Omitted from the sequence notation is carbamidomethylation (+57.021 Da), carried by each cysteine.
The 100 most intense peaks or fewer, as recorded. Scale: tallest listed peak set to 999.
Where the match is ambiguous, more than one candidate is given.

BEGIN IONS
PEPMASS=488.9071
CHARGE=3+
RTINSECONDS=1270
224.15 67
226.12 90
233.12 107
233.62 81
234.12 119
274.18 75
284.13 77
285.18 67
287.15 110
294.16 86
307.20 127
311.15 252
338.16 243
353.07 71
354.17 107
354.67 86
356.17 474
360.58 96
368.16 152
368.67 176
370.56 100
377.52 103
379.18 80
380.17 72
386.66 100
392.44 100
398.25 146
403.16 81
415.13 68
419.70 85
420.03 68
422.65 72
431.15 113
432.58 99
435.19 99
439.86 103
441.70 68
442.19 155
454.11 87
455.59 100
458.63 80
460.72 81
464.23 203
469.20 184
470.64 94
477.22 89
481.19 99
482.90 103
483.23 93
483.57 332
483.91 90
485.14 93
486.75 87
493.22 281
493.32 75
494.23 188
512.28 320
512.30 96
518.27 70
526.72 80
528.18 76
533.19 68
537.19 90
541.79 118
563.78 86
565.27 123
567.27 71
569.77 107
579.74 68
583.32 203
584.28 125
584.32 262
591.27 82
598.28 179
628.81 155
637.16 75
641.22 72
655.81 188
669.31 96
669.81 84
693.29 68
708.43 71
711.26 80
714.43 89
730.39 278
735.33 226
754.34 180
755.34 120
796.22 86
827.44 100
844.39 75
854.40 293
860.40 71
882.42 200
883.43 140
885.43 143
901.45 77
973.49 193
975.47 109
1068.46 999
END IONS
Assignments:
512.28 y4
583.32 y5 +A
730.39 y6 +F
901.45 y8 +GN
628.81 y11^2+ +FHA
356.17 b3 +HAF
493.22 b4 +H
311.15 b6^2+ +AG
735.33 b7 +N
368.16 b7^2+
441.70 b8^2+ +F
477.22 b9^2+ +A
1068.46 b10 +D
591.27 b11^2+ +L
655.81 y12-NH3^2+
338.16 b3-H2O
482.90 prec-H2O^3+
380.17 int. HAGN
483.23 prec-H2O^3+ 13C
494.23 b4 13C
Top candidate: HAFHAGNFADLHK
Reliability: 99%
Modifications: none
Calculated mass: 1463.7058 Da
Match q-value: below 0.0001
Stretches of unproven order: H1-A2, H12-K13

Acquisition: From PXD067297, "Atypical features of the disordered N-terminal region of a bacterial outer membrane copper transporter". Sample origin: Caulobacter vibrioides NA1000. Experimental condition: strain: NA1000; medium: PYE. Peptides were produced with trypsin as the protease. The instrument in this experiment was timsTOF Pro.